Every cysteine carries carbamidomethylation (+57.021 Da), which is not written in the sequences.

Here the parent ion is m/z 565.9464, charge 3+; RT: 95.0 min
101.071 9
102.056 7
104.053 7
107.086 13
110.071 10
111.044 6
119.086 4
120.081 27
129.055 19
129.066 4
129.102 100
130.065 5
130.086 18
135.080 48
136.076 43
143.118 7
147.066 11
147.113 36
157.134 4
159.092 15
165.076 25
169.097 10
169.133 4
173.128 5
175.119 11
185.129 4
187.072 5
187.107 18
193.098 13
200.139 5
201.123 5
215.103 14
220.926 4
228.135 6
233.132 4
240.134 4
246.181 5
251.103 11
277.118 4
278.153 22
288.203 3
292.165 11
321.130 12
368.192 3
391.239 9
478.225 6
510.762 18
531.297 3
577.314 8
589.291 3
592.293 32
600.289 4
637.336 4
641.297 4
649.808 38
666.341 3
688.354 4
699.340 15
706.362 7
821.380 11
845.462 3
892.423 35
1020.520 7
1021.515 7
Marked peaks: 147.113 y1, 278.153 y2, 391.239 y3, 577.314 y4, 706.362 y5, 821.380 y6, 892.423 y7, 1020.520 y8, 510.762 y8++, 592.293 y9++, 649.808 y10++, 699.340 y11++, 129.102 y1-H2O, 130.086 y1-NH3, 688.354 y5-H2O, 641.297 y10-NH3++, 187.072 int. AD, 187.107 int. VD-CO, 200.139 int. KA, 215.103 int. VD, 292.165 int. YK, 102.056 imm(E), 104.053 imm(M), 136.076 imm(Y), 159.092 imm(W), 1021.515 y8 13C
Shortlist:
1. [Acetyl]-AGKVDYKADEWLMK [highly likely, 90%]
PTMs: acetylation on the N-terminus
Chemical formula: C77H118N18O23S
Precursor mass error: -9.7 ppm
Matched intensity: 60%
Bond coverage: 11 of 13
Precursor neutral mass: 1694.817 Da

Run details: In terms of species, the sample is from Homo sapiens. Conditions of this sample: strain: primary erythroid progenitor (CFU-E) cells; material: whole cell lysate; clinical group: healthy donor; treatment: unstimulated, growth factor deprived; method: label-free LC-MS/MS, Q Exactive. Fragmented using HCD.